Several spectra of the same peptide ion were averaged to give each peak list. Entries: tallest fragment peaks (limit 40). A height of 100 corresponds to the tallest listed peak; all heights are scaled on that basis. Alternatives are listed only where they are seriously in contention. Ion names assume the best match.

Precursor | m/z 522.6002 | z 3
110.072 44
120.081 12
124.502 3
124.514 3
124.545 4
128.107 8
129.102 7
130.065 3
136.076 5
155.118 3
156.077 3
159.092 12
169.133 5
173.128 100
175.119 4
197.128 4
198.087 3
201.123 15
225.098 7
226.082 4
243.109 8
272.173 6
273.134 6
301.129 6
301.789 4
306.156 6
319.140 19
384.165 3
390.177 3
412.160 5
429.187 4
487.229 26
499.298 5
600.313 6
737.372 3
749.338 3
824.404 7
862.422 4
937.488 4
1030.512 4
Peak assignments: y2 (319.140), y3 (390.177), y4 (487.229), y5 (600.313), y6 (737.372), y7 (824.404), y8 (937.488), b2 (201.123), y2-18 (301.129), a2 (173.128), internal SH (225.098), internal QN (243.109), internal PAH (306.156), internal QNW (429.187), Imm-H (110.072), Imm-Y (136.076), Imm-W (159.092)
Sequence: TVQNWLSHLPAHY (very strong)
Mods: none | Molecular formula: C73H104N20O19 | Monoisotopic mass: 1564.7787 Da | Matched intensity: 72% | Cleavages seen: 8 of 12 | Source protein: Inner membrane protein YqjA (yqjA, P0AA63) | Residues: 98-110 | Residues the ladder does not order: T1-V2, Q3-W5, H12-Y13

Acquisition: Taxon: Escherichia coli. The fragments were produced by HCD.